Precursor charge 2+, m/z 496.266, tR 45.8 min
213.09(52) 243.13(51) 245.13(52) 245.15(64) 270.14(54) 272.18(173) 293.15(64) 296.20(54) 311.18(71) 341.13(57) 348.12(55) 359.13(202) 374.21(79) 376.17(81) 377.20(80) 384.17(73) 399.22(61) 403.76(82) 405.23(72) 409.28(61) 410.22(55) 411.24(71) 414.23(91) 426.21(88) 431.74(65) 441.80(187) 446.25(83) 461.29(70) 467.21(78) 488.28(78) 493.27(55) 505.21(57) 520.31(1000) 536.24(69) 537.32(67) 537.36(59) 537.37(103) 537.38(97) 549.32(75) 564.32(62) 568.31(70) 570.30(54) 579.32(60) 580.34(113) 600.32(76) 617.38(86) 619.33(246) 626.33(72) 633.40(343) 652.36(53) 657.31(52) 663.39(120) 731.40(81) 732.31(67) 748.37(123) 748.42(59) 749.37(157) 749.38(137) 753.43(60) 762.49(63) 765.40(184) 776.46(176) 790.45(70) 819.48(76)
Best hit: GDWLPIYK (90%)
Modified residues: none
Molecular formula: C49H70N10O12
Cleavages seen: 3 of 7
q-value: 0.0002
Source protein: Multiple inositol polyphosphate phosphatase 1 (QNN11_07840, A0AA95KXV7)
Residues: 198-205
Taxon: Phocaeicola dorei
Precursor neutral mass: 990.517 Da
Interpreted peaks: y4+ at 520.31, y5+ at 633.40, y6+ at 819.48, b3+ at 359.13, y2-NH3+ at 293.15, b3-H2O+ at 341.13, int PIY at 374.21

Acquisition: Sample species: Phocaeicola dorei CL02T00C15. Experimental condition: strain: CL02T00C15; medium: SAB+ broth. The proteins had been digested by trypsin. The mass spectrometer used for acquisition was timsTOF Pro.